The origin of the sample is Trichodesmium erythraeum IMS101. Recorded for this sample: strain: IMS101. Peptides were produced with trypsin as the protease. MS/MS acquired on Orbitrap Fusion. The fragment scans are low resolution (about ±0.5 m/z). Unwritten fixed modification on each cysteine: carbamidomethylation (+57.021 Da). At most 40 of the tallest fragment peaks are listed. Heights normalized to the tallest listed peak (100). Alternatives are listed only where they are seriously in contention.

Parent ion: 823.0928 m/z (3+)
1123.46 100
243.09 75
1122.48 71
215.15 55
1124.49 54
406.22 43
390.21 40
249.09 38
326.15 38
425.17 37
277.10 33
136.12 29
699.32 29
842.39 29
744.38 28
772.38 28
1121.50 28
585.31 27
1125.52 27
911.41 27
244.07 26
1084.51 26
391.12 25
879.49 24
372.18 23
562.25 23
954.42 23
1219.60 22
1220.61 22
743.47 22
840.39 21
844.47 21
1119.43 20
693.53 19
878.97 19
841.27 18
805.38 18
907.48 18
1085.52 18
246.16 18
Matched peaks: 136.12 [immonium Y], 246.16 [y2], 249.09 [a2], 277.10 [b2], 406.22 [b3], 585.31 [y5], 699.32 [y6], 744.38 [b6], 772.38 [b14-H2O++ or b14-NH3++], 805.38 [y15++], 840.39 [b15-H2O++], 842.39 [b7-NH3], 907.48 [y8], 911.41 [y17++], 954.42 [b8-H2O], 1125.52 [y10]
Hits:
1. IYELQPDLVITGM[Oxidation]AHANPLEAR - probable
Formula: C109H175N29O34S
Calculated mass: 2466.2577 Da
Mass error: -0.5 ppm
Bonds covered: 10 of 21
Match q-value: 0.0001
Species: Trichodesmium erythraeum